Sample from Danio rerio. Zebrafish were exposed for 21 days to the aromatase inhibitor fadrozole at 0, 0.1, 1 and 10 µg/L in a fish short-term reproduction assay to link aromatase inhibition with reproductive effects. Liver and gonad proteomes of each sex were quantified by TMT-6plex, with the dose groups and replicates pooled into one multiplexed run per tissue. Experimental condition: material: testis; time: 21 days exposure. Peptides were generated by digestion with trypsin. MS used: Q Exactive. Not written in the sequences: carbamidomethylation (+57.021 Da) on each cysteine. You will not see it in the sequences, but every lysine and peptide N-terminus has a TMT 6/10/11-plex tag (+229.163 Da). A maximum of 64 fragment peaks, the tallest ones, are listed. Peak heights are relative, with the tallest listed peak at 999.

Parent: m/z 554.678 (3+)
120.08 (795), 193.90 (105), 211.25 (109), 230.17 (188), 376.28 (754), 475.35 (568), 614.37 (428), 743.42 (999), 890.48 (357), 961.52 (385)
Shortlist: {"IGVDEFALLVK": "99%"}
Bonds covered: 6 of 10
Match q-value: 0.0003
Species: Danio rerio
Residues whose order the peaks leave open: I1-D4
Peak assignments: 120.08 imm(F), 230.17 intact tag, 376.28 y1, 475.35 y2, 614.37 b4, 743.42 b5, 890.48 b6, 961.52 b7